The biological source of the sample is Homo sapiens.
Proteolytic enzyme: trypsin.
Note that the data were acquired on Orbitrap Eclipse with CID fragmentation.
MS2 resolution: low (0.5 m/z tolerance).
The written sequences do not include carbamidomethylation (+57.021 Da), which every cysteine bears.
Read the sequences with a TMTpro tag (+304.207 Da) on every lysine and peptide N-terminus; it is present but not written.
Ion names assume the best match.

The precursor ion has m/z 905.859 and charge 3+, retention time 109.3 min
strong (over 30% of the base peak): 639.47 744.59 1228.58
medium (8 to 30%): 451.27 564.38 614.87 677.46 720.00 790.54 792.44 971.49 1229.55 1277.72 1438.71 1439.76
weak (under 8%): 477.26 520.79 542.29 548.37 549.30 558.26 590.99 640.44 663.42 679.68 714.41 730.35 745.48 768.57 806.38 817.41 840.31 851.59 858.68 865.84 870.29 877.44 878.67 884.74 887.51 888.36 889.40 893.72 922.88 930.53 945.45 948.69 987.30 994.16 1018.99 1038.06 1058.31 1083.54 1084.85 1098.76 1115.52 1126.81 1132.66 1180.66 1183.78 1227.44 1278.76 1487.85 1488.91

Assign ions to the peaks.
m/z 451.27: y1 +K
m/z 548.37: y2 +P
m/z 1083.54: y7
m/z 542.29: y7++
m/z 1180.66: y8 +P
m/z 1277.72: y9 +P
m/z 639.47: y9++
m/z 1487.85: y11 +PL
m/z 744.59: y11++
m/z 714.41: b3 +DFF
m/z 971.49: b6 +GSI
m/z 1115.52: b8 +SG
m/z 1228.58: b9 +I
m/z 614.87: b9++
m/z 663.42: b10++ +P
m/z 1438.71: b11 +L
m/z 720.00: b11++
m/z 768.57: b12++ +P
m/z 549.30: b2-H2O
m/z 792.44: y12-NH3++ or y12-H2O++
m/z 1229.55: b9 M+1
m/z 1278.76: y9 M+1
m/z 1439.76: b11 M+1
m/z 1488.91: y11 M+1

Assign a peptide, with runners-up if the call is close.
DFFGSISGIPLPPPPDLLPK
Match probability: 99%

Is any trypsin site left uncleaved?
No missed cleavages.

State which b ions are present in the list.
b3, b6, b8, b9, b10, b11 and b12.

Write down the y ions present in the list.
y1, y2, y7, y8, y9 and y11.

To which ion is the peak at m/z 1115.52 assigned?
m/z 1115.52 represents b8, namely the first 8 residues (DFFGSISG), charge 1+.